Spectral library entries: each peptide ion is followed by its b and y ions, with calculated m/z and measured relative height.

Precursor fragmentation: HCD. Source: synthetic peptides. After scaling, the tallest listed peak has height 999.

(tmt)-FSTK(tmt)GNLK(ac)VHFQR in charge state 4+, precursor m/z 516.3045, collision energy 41
- 175.119=380 y1
- 294.156=380 y4++
- 303.178=130 y2
- 377.239=90 b1
- 450.246=629 y3
- 461.792=150 b4++
- 490.302=290 b5++
- 547.324=999 b6++
- 587.305=729 y4
- 603.866=450 b7++
- 686.373=500 y5
- 688.919=380 b8++
- 738.453=90 b9++
- 856.479=150 y6

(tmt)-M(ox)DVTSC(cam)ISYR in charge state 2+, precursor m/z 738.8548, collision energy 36
- 175.119=789 y1
- 338.182=130 y2
- 377.206=50 b1
- 425.214=150 y3
- 492.233=150 b2
- 591.301=110 b3
- 692.349=180 b4
- 698.329=330 y5
- 779.381=30 b5
- 785.361=430 y6
- 886.409=360 y7
- 939.411=150 b6
- 985.477=999 y8
- 1052.495=40 b7
- 1100.504=569 y9
- 1139.527=40 b8

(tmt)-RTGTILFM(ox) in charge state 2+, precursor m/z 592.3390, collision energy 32
- 166.053=579 y1
- 313.122=490 y2
- 323.198=70 b4++
- 379.740=300 b5++
- 386.271=50 b1
- 426.206=70 y3
- 436.282=999 b6++
- 509.816=849 b7++
- 544.340=50 b3
- 645.388=110 b4
- 758.472=390 b5
- 871.556=799 b6
- 1018.625=280 b7

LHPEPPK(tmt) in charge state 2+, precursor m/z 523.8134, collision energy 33
- 251.150=999 b2
- 376.276=150 y1
- 398.742=210 y5++
- 467.271=110 y6++
- 473.328=110 y2
- 477.246=60 b4
- 570.381=939 y3
- 699.424=30 y4
- 796.477=799 y5